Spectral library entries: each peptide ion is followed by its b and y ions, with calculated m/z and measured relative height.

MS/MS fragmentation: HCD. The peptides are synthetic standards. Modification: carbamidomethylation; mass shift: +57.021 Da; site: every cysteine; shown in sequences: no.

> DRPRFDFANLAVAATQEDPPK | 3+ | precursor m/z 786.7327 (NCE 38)
ion at 147.113, 38 [y1]
ion at 171.113, 12 [y3^2]
ion at 244.166, 60 [y2]
ion at 272.135, 4 [b2]
ion at 336.682, 5 [b5^2]
ion at 341.218, 100 [y3]
ion at 394.196, 18 [b6^2]
ion at 560.270, 11 [b9^2]
ion at 616.812, 9 [b10^2]
ion at 652.331, 33 [b11^2]
ion at 701.865, 15 [b12^2]
ion at 737.383, 14 [b13^2]
ion at 772.902, 7 [b14^2]
ion at 823.426, 6 [b15^2]
ion at 885.431, 5 [y8]
ion at 887.455, 6 [b16^2]
ion at 951.977, 8 [b17^2]
ion at 956.468, 5 [y9]
ion at 1009.490, 25 [b18^2]

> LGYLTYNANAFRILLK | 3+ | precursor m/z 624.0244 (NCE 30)
ion at 147.113, 29 [y1]
ion at 171.113, 19 [b2]
ion at 187.144, 6 [y3^2]
ion at 260.197, 16 [y2]
ion at 334.176, 34 [b3]
ion at 523.329, 5 [y9^2]
ion at 548.308, 5 [b5]
ion at 580.351, 13 [y10^2]
ion at 661.883, 41 [y11^2]
ion at 712.406, 100 [y12^2]
ion at 768.948, 54 [y13^2]
ion at 850.480, 25 [y14^2]
ion at 860.572, 6 [y7]
ion at 878.991, 56 [y15^2]
ion at 974.615, 6 [y8]
ion at 1159.695, 8 [y10]

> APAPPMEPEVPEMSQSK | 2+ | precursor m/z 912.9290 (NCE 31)
ion at 147.113, 2 [y1]
ion at 169.097, 11 [b2]
ion at 234.145, 6 [y2]
ion at 240.134, 4 [b3]
ion at 337.187, 4 [b4]
ion at 362.203, 2 [y3]
ion at 449.235, 4 [y4]
ion at 565.280, 2 [b6]
ion at 566.271, 2 [y10^2]
ion at 580.276, 4 [y5]
ion at 694.323, 8 [b7]
ion at 709.319, 1 [y6]
ion at 744.839, 5 [y13^2]
ion at 793.365, 100 [y14^2]
ion at 806.371, 25 [y7]
ion at 828.884, 1 [y15^2]
ion at 877.410, 1 [y16^2]
ion at 905.440, 4 [y8]
ion at 920.418, 1 [b9]
ion at 1019.487, 5 [b10]
ion at 1131.535, 24 [y10]
ion at 1245.582, 1 [b12]
ion at 1260.578, 3 [y11]
ion at 1391.618, 2 [y12]
ion at 1488.671, 9 [y13]
ion at 1585.724, 2 [y14]
ion at 1656.761, 2 [y15]

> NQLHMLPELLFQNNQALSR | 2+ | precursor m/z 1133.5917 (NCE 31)
ion at 175.119, 5 [y1]
ion at 243.109, 29 [b2]
ion at 262.151, 4 [y2]
ion at 356.193, 18 [b3]
ion at 375.235, 2 [y3]
ion at 446.272, 2 [y4]
ion at 493.252, 44 [b4]
ion at 574.331, 2 [y5]
ion at 624.292, 51 [b5]
ion at 688.374, 4 [y6]
ion at 737.376, 45 [b6]
ion at 765.407, 3 [y13^2]
ion at 802.417, 4 [y7]
ion at 930.475, 5 [y8]
ion at 955.999, 7 [y16^2]
ion at 963.472, 2 [b8]
ion at 1012.541, 3 [y17^2]
ion at 1076.556, 3 [b9]
ion at 1076.570, 3 [y18^2]
ion at 1077.544, 14 [y9]
ion at 1189.640, 4 [b10]
ion at 1190.628, 10 [y10]
ion at 1303.712, 6 [y11]
ion at 1432.754, 3 [y12]
ion at 1529.807, 100 [y13]
ion at 1642.891, 23 [y14]
ion at 1773.932, 16 [y15]
ion at 1910.990, 6 [y16]

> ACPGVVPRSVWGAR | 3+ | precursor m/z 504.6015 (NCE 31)
ion at 175.119, 2 [y1]
ion at 232.075, 9 [b2]
ion at 303.178, 1 [y3]
ion at 464.759, 3 [y8^2]
ion at 489.257, 1 [y4]
ion at 514.293, 3 [y9^2]
ion at 563.828, 3 [y10^2]
ion at 592.338, 13 [y11^2]
ion at 605.313, 1 [b11^2]
ion at 640.865, 100 [y12^2]
ion at 675.357, 1 [y6]

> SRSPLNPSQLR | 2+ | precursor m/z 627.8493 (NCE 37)
ion at 175.119, 71 [y1]
ion at 244.140, 43 [b2]
ion at 288.203, 9 [y2]
ion at 300.677, 1 [y5^2]
ion at 328.180, 7 [b6^2]
ion at 331.172, 30 [b3]
ion at 357.698, 2 [y6^2]
ion at 376.706, 5 [b7^2]
ion at 416.262, 5 [y3]
ion at 420.222, 4 [b8^2]
ion at 462.767, 14 [y8^2]
ion at 484.251, 2 [b9^2]
ion at 503.294, 6 [y4]
ion at 506.283, 7 [y9^2]
ion at 540.793, 1 [b10^2]
ion at 541.309, 19 [b5]
ion at 584.333, 12 [y10^2]
ion at 600.346, 100 [y5]
ion at 655.352, 88 [b6]
ion at 714.389, 50 [y6]
ion at 752.405, 2 [b7]
ion at 827.473, 18 [y7]
ion at 839.437, 13 [b8]
ion at 924.526, 82 [y8]
ion at 967.496, 29 [b9]
ion at 1011.558, 68 [y9]
ion at 1080.580, 9 [b10]

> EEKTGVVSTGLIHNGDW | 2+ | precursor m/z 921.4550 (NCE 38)
ion at 205.097, 14 [y1]
ion at 259.092, 8 [b2]
ion at 320.124, 9 [y2]
ion at 387.187, 14 [b3]
ion at 488.235, 16 [b4]
ion at 491.188, 4 [y4]
ion at 545.257, 11 [b5]
ion at 628.247, 100 [y5]
ion at 644.325, 10 [b6]
ion at 741.331, 14 [y6]
ion at 854.416, 4 [y7]
ion at 911.437, 8 [y8]
ion at 988.495, 3 [b10]
ion at 1012.485, 8 [y9]
ion at 1099.517, 13 [y10]
ion at 1198.585, 11 [y11]
ion at 1354.675, 4 [y13]

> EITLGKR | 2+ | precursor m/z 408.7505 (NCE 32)
ion at 175.119, 39 [y1]
ion at 237.163, 7 [y4^2]
ion at 243.134, 10 [b2]
ion at 287.687, 18 [y5^2]
ion at 303.214, 5 [y2]
ion at 344.229, 17 [y6^2]
ion at 360.235, 67 [y3]
ion at 473.319, 37 [y4]
ion at 574.367, 100 [y5]
ion at 642.382, 2 [b6]
ion at 687.451, 3 [y6]

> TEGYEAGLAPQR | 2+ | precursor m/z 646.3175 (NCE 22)
ion at 175.119, 6 [y1]
ion at 231.098, 64 [b2]
ion at 288.119, 20 [b3]
ion at 303.178, 2 [y2]
ion at 400.230, 100 [y3]
ion at 421.230, 2 [y8^2]
ion at 451.182, 25 [b4]
ion at 471.267, 89 [y4]
ion at 502.762, 2 [y9^2]
ion at 531.272, 12 [y10^2]
ion at 580.225, 28 [b5]
ion at 584.352, 17 [y5]
ion at 595.794, 5 [y11^2]
ion at 641.373, 100 [y6]
ion at 651.262, 25 [b6]
ion at 708.284, 7 [b7]
ion at 712.410, 80 [y7]
ion at 821.368, 29 [b8]
ion at 841.453, 66 [y8]
ion at 892.405, 33 [b9]
ion at 1004.516, 12 [y9]
ion at 1061.537, 79 [y10]
ion at 1117.516, 4 [b11]